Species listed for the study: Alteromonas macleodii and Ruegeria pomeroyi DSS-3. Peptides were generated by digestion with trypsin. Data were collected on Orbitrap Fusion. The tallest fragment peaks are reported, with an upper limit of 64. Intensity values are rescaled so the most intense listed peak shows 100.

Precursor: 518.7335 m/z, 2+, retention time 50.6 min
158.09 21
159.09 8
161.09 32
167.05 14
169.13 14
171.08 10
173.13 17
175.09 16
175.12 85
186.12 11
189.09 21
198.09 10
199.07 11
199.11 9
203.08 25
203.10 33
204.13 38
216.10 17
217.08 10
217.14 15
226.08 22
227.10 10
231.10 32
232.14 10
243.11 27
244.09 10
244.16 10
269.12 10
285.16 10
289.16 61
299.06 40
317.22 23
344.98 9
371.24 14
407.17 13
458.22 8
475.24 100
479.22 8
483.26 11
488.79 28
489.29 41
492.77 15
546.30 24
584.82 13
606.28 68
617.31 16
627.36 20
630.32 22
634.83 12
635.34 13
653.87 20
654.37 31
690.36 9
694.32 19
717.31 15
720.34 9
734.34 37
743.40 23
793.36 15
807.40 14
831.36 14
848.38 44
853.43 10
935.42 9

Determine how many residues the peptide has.
Peptide length = 9 residues.

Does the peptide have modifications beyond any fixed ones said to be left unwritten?
No, nothing to report.

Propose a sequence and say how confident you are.
TSNQMWGGR
How sure: 99%
Not ruled out: none close

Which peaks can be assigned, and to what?
158.09,y1-NH3
159.09,W immonium
161.09,a2
171.08,b2-H2O
175.12,y1
189.09,b2
232.14,y2
289.16,y3
458.22,y4-NH3
475.24,y4
606.28,y5
717.31,y6-NH3
734.34,y6
831.36,y7-NH3
848.38,y7
935.42,y8